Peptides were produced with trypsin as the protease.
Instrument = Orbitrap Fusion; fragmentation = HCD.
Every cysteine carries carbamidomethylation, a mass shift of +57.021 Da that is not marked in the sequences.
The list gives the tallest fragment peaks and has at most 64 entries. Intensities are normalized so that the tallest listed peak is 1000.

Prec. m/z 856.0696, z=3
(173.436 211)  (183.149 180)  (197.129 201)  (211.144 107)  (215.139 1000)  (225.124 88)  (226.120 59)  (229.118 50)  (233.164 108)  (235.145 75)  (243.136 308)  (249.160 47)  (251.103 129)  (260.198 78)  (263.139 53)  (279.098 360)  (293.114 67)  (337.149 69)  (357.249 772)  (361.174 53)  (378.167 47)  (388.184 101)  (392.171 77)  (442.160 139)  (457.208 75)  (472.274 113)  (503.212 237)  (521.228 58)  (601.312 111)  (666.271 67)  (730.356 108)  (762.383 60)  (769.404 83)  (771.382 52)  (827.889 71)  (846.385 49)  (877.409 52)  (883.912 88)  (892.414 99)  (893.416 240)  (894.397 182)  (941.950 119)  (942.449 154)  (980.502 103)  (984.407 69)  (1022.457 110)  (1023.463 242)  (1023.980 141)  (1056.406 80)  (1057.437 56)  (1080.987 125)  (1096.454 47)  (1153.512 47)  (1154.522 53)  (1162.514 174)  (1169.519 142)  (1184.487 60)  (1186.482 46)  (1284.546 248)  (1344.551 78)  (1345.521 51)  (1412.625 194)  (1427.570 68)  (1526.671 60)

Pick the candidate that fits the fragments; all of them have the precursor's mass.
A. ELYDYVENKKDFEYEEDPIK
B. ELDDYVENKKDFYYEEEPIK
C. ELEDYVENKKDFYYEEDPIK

A, sequence ELYDYVENKKDFEYEEDPIK. Ion types: b and y; matched: 17 for A, 4 for B and 8 for C.

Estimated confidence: 0.99
Fragment ions: 260.198: y2, 357.249: y3, 472.274: y4, 601.312: y5, 730.356: y6, 893.416: y7, 1022.457: y8, 1169.519: y9, 1284.546: y10, 1412.625: y11, 827.889: y13^2+, 892.414: y14^2+, 941.950: y15^2+, 1023.463: y16^2+, 1080.987: y17^2+, 1162.514: y18^2+, 243.136: b2, 521.228: b4, 1154.522: b9, 883.912: y14-NH3^2+, 1153.512: y18-H2O^2+, 225.124: b2-H2O, 388.184: b3-H2O, 503.212: b4-H2O, 666.271: b5-H2O, 894.397: b7-H2O, 1526.671: b12-H2O, 1096.454: b17-H2O^2+, 215.139: a2, 263.139: int. YV, 942.449: y15^2+ iso1